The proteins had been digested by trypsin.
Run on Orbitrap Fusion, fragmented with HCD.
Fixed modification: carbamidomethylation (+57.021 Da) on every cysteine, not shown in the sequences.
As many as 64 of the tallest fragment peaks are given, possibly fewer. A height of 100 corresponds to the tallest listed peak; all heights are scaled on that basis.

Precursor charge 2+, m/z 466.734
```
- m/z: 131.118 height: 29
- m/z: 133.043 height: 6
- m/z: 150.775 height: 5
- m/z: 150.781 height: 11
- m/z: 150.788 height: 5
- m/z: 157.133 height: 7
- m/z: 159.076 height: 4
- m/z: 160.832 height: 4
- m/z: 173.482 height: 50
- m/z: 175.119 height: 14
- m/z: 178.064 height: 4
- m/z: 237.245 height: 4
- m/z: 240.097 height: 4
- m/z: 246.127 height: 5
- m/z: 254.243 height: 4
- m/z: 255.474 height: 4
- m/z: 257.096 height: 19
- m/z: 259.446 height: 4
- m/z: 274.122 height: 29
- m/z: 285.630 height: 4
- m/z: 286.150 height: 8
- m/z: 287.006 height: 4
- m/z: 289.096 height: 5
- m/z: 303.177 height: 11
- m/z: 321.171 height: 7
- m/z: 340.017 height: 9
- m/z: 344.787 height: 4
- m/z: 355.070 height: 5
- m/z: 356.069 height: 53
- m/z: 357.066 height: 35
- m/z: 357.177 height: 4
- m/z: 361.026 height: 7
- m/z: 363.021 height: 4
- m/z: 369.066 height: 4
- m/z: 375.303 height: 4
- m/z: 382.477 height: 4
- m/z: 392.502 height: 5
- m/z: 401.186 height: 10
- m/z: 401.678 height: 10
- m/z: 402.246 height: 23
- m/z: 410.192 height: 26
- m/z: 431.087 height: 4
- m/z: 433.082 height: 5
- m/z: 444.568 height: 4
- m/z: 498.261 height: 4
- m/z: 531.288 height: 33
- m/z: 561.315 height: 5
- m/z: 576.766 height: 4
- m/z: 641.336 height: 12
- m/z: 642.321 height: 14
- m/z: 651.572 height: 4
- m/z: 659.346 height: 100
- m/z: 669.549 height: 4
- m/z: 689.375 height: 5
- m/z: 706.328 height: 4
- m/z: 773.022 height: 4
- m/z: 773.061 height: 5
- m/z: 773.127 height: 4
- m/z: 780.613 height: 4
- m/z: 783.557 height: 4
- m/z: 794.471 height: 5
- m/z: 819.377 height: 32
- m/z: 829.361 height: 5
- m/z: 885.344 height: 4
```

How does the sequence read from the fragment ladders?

In neutral form, the 2+ precursor at m/z 466.734 has a mass of 931.453 Da.

The y series goes from the C-terminus, and its starting value is water plus a proton (19.018):
y1 175.119: +156.101 = R
y2 303.177: +128.058 = Q
y3 402.246: +99.069 = V
y4 531.288: +129.042 = E
y5 659.346: +128.058 = Q
y6 819.377: +160.031 = C(+57.02)
From the last y ion to the whole peptide (MH+): 113.08 = L/I

matched_peptide = LCQEVQR; calculated_mass = 931.455 Da. The mass differences alone cannot distinguish L from I.

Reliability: 99%
Fragment assignments: 133.04 -> immonium C(cam); 175.12 -> y1; 246.13 -> a2; 274.12 -> b2; 286.15 -> y2-NH3; 289.10 -> internal CQ; 303.18 -> y2; 321.17 -> y5-H2O++; 357.18 -> internal QEV; 401.19 -> y6-H2O++; 401.68 -> y6-NH3++; 402.25 -> y3; 410.19 -> y6++; 531.29 -> y4; 641.34 -> y5-H2O; 642.32 -> y5-NH3; 659.35 -> y5; 819.38 -> y6